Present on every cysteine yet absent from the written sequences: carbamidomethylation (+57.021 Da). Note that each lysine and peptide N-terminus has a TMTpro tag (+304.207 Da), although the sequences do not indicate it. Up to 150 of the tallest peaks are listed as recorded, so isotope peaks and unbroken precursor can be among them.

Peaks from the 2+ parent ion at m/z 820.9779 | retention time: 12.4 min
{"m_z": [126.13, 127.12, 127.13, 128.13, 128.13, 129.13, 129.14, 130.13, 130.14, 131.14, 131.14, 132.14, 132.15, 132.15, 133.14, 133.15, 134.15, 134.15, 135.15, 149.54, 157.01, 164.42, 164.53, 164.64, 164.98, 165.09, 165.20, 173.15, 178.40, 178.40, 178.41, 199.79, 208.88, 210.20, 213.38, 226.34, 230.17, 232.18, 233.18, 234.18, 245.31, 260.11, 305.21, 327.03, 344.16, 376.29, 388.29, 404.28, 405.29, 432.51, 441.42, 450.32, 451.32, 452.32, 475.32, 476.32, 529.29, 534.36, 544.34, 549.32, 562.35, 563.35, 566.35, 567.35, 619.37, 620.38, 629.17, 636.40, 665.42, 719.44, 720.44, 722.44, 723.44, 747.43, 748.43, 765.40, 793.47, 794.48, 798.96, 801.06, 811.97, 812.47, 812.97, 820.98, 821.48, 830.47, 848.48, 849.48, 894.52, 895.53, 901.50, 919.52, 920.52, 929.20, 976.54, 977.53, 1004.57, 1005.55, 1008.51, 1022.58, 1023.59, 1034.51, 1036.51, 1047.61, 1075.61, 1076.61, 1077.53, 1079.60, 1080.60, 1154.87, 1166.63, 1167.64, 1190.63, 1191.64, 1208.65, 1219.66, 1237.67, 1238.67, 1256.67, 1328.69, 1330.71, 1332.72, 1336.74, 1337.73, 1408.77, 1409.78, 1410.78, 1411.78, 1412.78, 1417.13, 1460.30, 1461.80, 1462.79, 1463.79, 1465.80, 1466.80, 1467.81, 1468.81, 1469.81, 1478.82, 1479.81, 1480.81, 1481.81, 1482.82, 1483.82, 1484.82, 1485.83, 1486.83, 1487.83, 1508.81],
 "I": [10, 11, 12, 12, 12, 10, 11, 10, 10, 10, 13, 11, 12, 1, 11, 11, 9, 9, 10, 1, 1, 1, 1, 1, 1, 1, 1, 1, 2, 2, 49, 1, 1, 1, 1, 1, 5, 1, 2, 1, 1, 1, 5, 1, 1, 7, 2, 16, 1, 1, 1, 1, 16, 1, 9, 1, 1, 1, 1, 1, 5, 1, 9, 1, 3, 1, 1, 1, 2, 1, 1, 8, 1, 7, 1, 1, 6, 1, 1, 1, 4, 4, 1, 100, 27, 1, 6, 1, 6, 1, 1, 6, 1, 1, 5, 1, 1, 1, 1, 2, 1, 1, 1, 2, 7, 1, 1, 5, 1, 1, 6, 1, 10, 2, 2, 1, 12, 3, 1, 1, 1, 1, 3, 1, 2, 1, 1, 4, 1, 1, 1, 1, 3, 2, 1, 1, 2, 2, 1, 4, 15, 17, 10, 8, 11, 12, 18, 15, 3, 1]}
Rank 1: VASGQTAGVDK
Chance of being right: 99%
PTMs: only the fixed ones; Error: +1.4 ppm; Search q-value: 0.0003
Peak assignments: 126.13 reporter; 127.12 reporter; 127.13 reporter; 128.13 reporter; 128.13 reporter; 129.13 reporter; 129.14 reporter; 130.13 reporter; 130.14 reporter; 131.14 reporter; 131.14 reporter; 132.14 reporter; 132.15 reporter; 132.15 reporter; 133.14 reporter; 133.15 reporter; 134.15 reporter; 134.15 reporter; 135.15 reporter; 305.21 intact tag; 344.16 int(ASGQ); 376.29 a1; 404.28 b1; 405.29 b1 M+1; 451.32 y1; 452.32 y1 M+1; 475.32 b2; 476.32 b2 M+1; 534.36 a3; 544.34 b3-H2O; 549.32 y2-NH3; 562.35 b3; 563.35 b3 M+1; 566.35 y2; 567.35 y2 M+1; 619.37 b4; 620.38 b4 M+1; 665.42 y3; 719.44 a5; 720.44 a5 M+1; 722.44 y4; 723.44 y4 M+1; 747.43 b5; 748.43 b5 M+1; 793.47 y5; 794.48 y5 M+1; 811.97 prec-H2O 2+; 812.47 prec-H2O 2+ M+1; 812.97 prec-H2O 2+ M+2; 820.98 prec 2+; 821.48 prec 2+ M+1; 830.47 b6-H2O; 848.48 b6; 849.48 b6 M+1; 894.52 y6; 895.53 y6 M+1; 901.50 b7-H2O; 919.52 b7; 920.52 b7 M+1; 976.54 b8; 977.53 b8 M+1; 1004.57 y7-H2O; 1005.55 y7-NH3; 1022.58 y7; 1023.59 y7 M+1; 1047.61 a9; 1075.61 b9; 1076.61 b9 M+1; 1079.60 y8; 1080.60 y8 M+1; 1166.63 y9; 1167.64 y9 M+1; 1190.63 b10; 1191.64 b10 M+1; 1219.66 y10-H2O; 1237.67 y10; 1238.67 y10 M+1

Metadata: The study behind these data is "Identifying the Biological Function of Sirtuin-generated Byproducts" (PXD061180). The sample was prepared from Homo sapiens. Recorded for this sample: strain: HCT116; material: cell lysate; extract: soluble fraction after 48-58 °C heat gradient; multiplexed treatments: water control, O-acetyl-ADP-ribose, ADP-ribose, nicotinamide, NAD, AMP (1 mM each). Proteolytic enzyme: trypsin. These are HCD spectra acquired on Orbitrap Fusion Lumos.